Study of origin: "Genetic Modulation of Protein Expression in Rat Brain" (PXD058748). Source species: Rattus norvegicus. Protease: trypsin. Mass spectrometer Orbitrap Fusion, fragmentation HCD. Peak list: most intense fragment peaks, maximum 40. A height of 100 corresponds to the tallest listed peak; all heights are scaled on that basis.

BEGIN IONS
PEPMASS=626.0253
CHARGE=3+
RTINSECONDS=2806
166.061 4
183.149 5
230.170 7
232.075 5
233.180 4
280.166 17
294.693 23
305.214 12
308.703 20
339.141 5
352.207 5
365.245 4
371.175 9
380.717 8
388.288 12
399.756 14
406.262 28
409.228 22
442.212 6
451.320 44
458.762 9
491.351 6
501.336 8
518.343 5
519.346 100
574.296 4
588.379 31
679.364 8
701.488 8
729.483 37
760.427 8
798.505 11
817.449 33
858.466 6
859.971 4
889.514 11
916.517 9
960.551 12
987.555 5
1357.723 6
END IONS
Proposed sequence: [+304.2071]-TLPLC[+57.0215]AVGGDHK[+304.2071] (confidence 99%)
Modifications: a TMTpro tag on the N-terminus, carbamidomethylation on C5 and a TMTpro tag on K12; Theoretical neutral mass: 1875.0533 Da; Bonds covered: 10 of 11; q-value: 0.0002; Stretches of unproven order: P3-L4
Explained peaks: {"232.08": "int C[+57.0215]A", "294.69": "y2^2", "305.21": "tag ion", "352.21": "y3^2", "371.18": "int PLC[+57.0215]", "380.72": "y4^2", "406.26": "b1", "409.23": "y5^2", "442.21": "int PLC[+57.0215]A", "451.32": "y1", "458.76": "y6^2", "491.35": "a2", "501.34": "b2-18", "519.35": "b2", "574.30": "y8^2", "588.38": "y2", "679.36": "y10^2", "701.49": "a4", "729.48": "b4", "760.43": "y4", "817.45": "y5", "889.51": "b5", "916.52": "y6", "960.55": "b6", "987.56": "y7", "1357.72": "y10"}